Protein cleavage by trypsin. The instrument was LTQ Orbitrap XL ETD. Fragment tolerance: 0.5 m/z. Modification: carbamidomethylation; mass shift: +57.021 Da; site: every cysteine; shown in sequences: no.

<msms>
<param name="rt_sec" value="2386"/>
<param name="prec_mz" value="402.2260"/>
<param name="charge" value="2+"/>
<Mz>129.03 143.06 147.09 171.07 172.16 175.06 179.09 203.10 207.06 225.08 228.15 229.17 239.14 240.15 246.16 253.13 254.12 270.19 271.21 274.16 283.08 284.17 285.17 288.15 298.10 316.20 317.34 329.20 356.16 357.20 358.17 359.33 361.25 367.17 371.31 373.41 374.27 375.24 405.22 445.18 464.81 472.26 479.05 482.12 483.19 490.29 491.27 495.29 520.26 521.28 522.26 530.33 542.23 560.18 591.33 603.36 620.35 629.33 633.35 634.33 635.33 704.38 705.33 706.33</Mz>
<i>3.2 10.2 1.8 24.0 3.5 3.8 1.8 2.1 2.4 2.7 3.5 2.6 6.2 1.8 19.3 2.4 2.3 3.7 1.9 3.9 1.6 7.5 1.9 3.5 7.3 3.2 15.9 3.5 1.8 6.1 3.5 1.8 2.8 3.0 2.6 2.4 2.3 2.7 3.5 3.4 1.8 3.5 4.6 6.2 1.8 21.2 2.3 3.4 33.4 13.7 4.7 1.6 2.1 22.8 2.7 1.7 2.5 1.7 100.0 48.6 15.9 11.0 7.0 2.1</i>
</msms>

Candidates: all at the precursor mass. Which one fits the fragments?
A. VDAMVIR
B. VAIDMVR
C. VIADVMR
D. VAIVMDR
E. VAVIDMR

Option B, VAIDMVR.

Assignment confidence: 99%
Fragment annotation:
- 143.06: a2
- 171.07: b2
- 175.06: y1
- 274.16: y2
- 284.17: b3
- 317.34: y5^2
- 405.22: y3
- 520.26: y4
- 521.28: y4 13C
- 629.33: b6
- 633.35: y5
- 634.33: y5 13C
- 704.38: y6